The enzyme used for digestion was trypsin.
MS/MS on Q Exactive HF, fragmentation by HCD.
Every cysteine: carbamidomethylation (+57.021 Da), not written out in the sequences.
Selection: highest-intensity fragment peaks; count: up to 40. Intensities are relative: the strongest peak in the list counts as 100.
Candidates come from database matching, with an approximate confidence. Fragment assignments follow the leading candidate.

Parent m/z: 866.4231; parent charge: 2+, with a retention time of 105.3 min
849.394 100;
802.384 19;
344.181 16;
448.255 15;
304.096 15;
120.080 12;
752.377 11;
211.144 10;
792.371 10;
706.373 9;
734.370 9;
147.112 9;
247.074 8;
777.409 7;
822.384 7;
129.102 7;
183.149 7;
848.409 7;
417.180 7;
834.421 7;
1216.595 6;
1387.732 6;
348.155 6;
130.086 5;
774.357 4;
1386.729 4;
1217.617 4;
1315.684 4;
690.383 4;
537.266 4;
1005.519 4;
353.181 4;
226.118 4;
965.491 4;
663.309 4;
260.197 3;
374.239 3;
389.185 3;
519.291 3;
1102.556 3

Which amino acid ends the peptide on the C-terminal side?
The residue is lysine (K).

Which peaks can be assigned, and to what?
Imm-F: 120.080
y1-H2O: 129.102
y1-NH3: 130.086
y1: 147.112
b2: 247.074
y2: 260.197
b3: 304.096
b4-CH4SO: 353.181
y3: 374.239
a4: 389.185
b4: 417.180
parent-CH4SO++: 834.421
b8-H2O: 848.409
b8-NH3: 849.394
y8: 965.491
y9: 1102.556
y10: 1216.595

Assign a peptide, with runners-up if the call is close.
  [Acetyl]-GM[Oxidation]GLVNHVFTEDNLK (fairly high, 90%)

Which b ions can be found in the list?
b2, b3 and b4.

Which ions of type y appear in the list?
y1, y2, y3, y8, y9 and y10.

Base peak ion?
Assignment for m/z 849.394: b8-NH3, i.e. the first 8 residues (GMGLVNHV), charge 1+ after loss of ammonia.